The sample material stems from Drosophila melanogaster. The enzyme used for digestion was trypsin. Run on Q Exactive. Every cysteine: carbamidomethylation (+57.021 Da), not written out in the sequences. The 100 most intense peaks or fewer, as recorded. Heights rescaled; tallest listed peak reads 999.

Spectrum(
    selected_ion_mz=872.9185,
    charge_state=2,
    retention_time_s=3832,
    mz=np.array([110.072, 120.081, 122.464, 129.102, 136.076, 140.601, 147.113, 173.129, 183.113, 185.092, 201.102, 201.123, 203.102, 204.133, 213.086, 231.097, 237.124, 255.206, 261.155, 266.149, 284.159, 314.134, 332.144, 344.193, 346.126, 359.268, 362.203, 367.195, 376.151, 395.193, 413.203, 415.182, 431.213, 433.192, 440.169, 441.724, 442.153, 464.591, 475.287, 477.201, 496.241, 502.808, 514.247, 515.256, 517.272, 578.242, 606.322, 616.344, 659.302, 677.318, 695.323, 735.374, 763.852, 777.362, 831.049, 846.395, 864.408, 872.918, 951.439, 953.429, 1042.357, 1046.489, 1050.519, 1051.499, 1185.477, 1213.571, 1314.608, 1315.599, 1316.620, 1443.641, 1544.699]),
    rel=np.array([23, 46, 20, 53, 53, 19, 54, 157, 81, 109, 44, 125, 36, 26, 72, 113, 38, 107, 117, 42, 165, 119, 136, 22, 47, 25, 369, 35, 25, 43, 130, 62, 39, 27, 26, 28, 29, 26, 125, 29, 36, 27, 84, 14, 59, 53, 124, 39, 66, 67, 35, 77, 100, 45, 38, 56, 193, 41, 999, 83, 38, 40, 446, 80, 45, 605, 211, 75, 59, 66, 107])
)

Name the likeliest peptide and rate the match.
VTTETYVSEEMLTGGK [99%]

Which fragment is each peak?
ion	m/z
y1-H2O	129.102
immonium Y	136.076
y1	147.113
a2	173.129
b2-H2O	183.113
int(TT-H2O)	185.092
b2	201.123
int(TT)	203.102
y2	204.133
int(TE-H2O)	213.086
int(TE)	231.097
y3	261.155
b3-H2O	284.159
int(TTE-H2O)	314.134
int(TTE)	332.144
y4-H2O	344.193
int(SEE)	346.126
y4	362.203
b4-H2O	413.203
b4	431.213
int(TTET)	433.192
y5	475.287
b5-H2O	514.247
y6	606.322
b6-H2O	677.318
b6	695.323
y7	735.374
y14-H2O 2+	763.852
y8-H2O	846.395
y8	864.408
precursor 2+	872.918
y9	951.439
y10	1050.519
y11	1213.571
y12	1314.608
y13	1443.641
y14	1544.699